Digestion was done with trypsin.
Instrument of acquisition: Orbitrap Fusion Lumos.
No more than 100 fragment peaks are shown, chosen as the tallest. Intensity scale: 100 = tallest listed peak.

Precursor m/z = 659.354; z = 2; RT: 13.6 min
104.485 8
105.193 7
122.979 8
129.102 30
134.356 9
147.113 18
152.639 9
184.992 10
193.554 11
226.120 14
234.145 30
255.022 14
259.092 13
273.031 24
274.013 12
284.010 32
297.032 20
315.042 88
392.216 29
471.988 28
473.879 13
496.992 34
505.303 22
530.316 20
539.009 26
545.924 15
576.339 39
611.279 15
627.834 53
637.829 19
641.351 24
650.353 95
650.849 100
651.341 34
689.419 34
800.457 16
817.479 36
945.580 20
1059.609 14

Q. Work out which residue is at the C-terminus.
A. The residue is lysine (K).

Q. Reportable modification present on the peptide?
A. None.

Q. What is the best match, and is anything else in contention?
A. EENKQIALGTSK
Confidence in the match: 99%

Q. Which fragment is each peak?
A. 147.11: y1, 234.15: y2, 392.22: y4, 505.30: y5, 576.34: y6, 689.42: y7, 817.48: y8, 945.58: y9, 1059.61: y10, 530.32: y10++, 259.09: b2, 129.10: y1-H2O, 800.46: y8-NH3, 611.28: b5-H2O, 650.35: parent-H2O++, 650.85: parent-NH3++

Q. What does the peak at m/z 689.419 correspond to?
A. The ion y7 gives the peak at m/z 689.419; it corresponds to the last 7 residues (IALGTSK), charge 1+.

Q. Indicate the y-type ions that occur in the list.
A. y1, y2, y4, y5, y6, y7, y8, y9 and y10.

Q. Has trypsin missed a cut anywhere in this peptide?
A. 1, located after K4.

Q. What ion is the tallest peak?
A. That peak, m/z 650.849, is parent-NH3++: the whole peptide after loss of ammonia.